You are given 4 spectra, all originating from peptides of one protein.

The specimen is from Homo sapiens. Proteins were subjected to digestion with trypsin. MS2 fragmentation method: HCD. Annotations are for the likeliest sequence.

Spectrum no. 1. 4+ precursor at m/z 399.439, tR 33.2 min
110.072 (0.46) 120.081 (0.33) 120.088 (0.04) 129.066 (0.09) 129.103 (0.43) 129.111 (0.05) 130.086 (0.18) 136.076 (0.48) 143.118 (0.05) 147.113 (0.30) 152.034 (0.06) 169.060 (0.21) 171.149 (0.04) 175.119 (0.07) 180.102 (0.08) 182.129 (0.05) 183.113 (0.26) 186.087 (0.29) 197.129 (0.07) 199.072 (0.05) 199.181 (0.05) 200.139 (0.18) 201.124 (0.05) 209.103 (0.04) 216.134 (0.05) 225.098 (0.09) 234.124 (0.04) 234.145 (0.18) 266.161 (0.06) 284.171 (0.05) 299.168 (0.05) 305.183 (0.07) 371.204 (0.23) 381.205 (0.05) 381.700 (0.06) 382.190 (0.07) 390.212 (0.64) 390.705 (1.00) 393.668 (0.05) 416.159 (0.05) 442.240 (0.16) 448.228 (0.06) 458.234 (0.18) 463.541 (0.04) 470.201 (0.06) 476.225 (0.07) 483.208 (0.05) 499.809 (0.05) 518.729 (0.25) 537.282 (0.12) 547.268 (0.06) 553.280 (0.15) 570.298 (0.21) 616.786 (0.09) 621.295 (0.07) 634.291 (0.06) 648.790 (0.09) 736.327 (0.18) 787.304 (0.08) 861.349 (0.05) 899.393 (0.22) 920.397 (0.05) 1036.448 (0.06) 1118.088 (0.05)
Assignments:
147.113  y1 +K
284.171  y2 +H
371.204  y3 +S
458.234  y4 +S
621.295  y5 +Y
736.327  y6 +D
899.393  y7 +Y
1036.448  y8 +H
518.729  y8 2+
648.790  y10 2+ +LM(ox)
299.168  b3 +IGQ
129.103  y1-H2O
130.086  y1-NH3
266.161  y2-H2O
616.786  y10-CH4SO 2+
143.118  a2
416.159  int. HYD
110.072  imm(H)
136.076  imm(Y)
ID: IGQLM(ox)HYDYSSHK [very strong, 99%]

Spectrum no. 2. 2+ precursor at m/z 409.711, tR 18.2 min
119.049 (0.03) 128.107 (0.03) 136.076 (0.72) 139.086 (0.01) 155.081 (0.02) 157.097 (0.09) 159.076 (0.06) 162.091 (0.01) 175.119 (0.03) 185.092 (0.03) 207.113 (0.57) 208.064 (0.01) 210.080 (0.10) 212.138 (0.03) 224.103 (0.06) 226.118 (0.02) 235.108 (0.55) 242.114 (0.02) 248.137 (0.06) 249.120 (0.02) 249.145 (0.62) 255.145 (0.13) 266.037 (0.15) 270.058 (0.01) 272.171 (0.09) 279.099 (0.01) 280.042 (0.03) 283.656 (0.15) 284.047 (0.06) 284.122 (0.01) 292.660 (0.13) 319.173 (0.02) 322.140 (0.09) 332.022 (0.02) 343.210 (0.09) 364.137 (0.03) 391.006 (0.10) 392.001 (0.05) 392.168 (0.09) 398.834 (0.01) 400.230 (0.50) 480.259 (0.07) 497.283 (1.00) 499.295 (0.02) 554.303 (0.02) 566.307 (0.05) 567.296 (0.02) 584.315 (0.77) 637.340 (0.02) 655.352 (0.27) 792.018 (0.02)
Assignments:
175.119  y1 +R
272.171  y2 +P
343.210  y3 +A
400.230  y4 +G
497.283  y5 +P
249.145  y5 2+
584.315  y6 +S
292.660  y6 2+
655.352  y7 +A
235.108  b2 +YA
322.140  b3 +S
255.145  y2-NH3
480.259  y5-NH3
566.307  y6-H2O
283.656  y6-H2O 2+
637.340  y7-H2O
319.173  y7-H2O 2+
207.113  a2
155.081  int. PG
157.097  int. SP-CO
159.076  int. AS
185.092  int. SP
224.103  int. SPG-H2O
226.118  int. PGA
242.114  int. SPG
136.076  imm(Y)
ID: YASPGAPR [very strong, 99%]

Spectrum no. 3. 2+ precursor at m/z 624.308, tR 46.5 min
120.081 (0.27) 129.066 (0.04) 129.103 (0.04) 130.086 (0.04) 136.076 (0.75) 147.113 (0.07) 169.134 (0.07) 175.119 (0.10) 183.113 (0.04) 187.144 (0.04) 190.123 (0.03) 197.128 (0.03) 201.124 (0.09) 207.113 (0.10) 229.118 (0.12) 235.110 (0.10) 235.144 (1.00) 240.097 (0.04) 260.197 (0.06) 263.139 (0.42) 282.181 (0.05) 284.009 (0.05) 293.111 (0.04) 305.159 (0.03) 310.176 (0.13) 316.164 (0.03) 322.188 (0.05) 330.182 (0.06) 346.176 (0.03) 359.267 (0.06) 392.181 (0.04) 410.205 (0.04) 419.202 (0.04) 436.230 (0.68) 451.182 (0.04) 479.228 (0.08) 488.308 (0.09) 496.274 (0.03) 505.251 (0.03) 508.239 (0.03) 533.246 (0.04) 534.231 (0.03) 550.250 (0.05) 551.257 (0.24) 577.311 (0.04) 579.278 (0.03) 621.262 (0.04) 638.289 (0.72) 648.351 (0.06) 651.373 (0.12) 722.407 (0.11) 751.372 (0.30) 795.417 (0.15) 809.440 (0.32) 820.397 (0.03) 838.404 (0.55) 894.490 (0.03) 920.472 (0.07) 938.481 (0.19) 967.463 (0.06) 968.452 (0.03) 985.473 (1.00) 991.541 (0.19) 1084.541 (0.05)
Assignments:
175.119  y1 +R
322.188  y2 +F
436.230  y3 +N
551.257  y4 +N(deam)
638.289  y5 +S
751.372  y6 +I
838.404  y7 +S
985.473  y8 +F
1084.541  y9 +V
263.139  b2 +YV
410.205  b3 +F
305.159  y2-NH3
419.202  y3-NH3
533.246  y4-H2O
534.231  y4-NH3
621.262  y5-NH3
820.397  y7-H2O
967.463  y8-H2O
968.452  y8-NH3
479.228  b4-H2O
235.144  a2
183.113  int. SI-H2O
201.124  int. SI
207.113  int. FS-CO
235.110  int. FS
120.081  imm(F)
136.076  imm(Y)
ID: YVFSISN(deam)NFR [very strong, 98%]

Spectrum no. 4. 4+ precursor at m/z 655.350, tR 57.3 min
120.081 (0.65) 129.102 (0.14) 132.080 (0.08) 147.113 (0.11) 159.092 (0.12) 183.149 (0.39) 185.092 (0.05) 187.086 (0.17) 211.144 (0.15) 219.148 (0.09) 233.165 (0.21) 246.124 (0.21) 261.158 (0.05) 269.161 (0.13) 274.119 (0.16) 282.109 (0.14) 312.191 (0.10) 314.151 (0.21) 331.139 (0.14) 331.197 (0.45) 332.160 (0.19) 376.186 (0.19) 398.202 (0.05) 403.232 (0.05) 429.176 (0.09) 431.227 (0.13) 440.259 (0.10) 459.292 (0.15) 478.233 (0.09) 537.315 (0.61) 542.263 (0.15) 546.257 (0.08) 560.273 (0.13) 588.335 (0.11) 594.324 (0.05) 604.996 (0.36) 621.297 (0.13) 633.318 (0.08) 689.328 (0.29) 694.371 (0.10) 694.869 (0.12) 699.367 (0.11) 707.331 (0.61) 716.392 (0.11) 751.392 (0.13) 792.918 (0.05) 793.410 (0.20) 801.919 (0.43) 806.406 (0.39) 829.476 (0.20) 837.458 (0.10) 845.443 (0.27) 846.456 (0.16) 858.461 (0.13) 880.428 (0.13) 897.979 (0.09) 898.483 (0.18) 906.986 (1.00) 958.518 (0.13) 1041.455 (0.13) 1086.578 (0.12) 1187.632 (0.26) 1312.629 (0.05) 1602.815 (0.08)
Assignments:
147.113  y1 +K
331.197  y3 +PS
459.292  y4 +K
588.335  y5 +E
716.392  y6 +Q
829.476  y7 +L
958.518  y8 +E
1086.578  y9 +Q
1187.632  y10 +T
694.371  y12 2+ +SL
751.392  y13 2+ +N
801.919  y14 2+ +T
858.461  y15 2+ +I
906.986  y16 2+ +P
604.996  y16 3+
261.158  b2 +FL
376.186  b3 +D
560.273  b5 +PS
806.406  b7 +FV
129.102  y1-H2O
699.367  y6-NH3
792.918  y14-H2O 2+
793.410  y14-NH3 2+
897.979  y16-H2O 2+
542.263  b5-H2O
689.328  b6-H2O
233.165  a2
183.149  int. PI-CO
185.092  int. PS
211.144  int. PI
312.191  int. PIT
314.151  int. PSF-H2O
332.160  int. PSF
431.227  int. PSFV
120.081  imm(F)
694.869  y12 2+ isotope
898.483  y16-H2O 2+ isotope
ID: FLDPSFVPITNSLTQELQEKPSK [very strong, 99%]

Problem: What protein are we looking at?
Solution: Alpha-N-acetylneuraminate alpha-2,8-sialyltransferase ST8SIA3 (ST8SIA3, O43173).

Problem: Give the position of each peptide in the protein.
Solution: YASPGAPR (44-51), FLDPSFVPITNSLTQELQEKPSK (67-89), IGQLMHYDYSSHK (123-135), YVFSISNNFR (136-145).

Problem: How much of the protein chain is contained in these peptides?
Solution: 14% of the sequence (54 out of 380 residues).